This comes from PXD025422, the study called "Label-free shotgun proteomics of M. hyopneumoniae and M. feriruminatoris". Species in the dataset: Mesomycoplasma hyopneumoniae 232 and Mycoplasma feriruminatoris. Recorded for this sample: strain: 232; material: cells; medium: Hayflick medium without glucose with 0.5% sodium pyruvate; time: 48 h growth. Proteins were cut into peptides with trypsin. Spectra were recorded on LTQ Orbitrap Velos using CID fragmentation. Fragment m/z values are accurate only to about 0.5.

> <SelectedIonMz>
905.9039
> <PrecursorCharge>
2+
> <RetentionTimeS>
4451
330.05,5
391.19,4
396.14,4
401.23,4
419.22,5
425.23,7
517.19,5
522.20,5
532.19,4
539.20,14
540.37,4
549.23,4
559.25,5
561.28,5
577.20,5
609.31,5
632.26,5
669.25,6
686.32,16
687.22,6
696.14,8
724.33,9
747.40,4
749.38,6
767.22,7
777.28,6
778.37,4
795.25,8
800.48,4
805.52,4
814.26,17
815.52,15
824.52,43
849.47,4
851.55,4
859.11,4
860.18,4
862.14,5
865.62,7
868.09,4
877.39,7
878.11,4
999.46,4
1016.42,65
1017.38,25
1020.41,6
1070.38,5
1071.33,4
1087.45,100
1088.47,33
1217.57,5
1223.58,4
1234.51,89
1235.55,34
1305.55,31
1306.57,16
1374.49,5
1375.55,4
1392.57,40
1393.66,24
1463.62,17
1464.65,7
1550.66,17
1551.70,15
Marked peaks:
* 425.23 = y3
* 539.20 = y4
* 686.32 = y5
* 814.26 = y6
* 1016.42 = y8
* 1087.45 = y9
* 1234.51 = y10
* 1305.55 = y11
* 1392.57 = y12
* 1463.62 = y13
* 1550.66 = y14
* 824.52 = y15++
* 419.22 = b4
* 577.20 = b6
* 724.33 = b7
* 795.25 = b8
* 522.20 = y4-NH3
* 669.25 = y5-NH3
* 999.46 = y8-NH3
* 1070.38 = y9-NH3
* 1217.57 = y10-NH3
* 1374.49 = y12-H2O
* 815.52 = y15-H2O++
* 330.05 = b3-H2O
* 401.23 = b4-H2O
* 559.25 = b6-H2O
* 777.28 = b8-H2O
* 391.19 = a4
* 549.23 = a6
* 540.37 = y4 M+1
* 687.22 = y5 M+1
* 1017.38 = y8 M+1
* 1071.33 = y9-NH3 M+1
* 1088.47 = y9 M+1
* 1235.55 = y10 M+1
* 1306.57 = y11 M+1
* 1393.66 = y12 M+1
* 1464.65 = y13 M+1
* 1551.70 = y14 M+1
Best candidate: YPSASAFADSQFNSYR (prob. 0.99)
Modified residues: none | Chemical formula: C81H111N21O27 | Monoisotopic mass: 1809.7958 Da | Error: -1.4 ppm | Intensity explained: 86% | Bond coverage: 12 of 15 | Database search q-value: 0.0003 | Source protein: Lipoprotein (mhp502, Q600F3)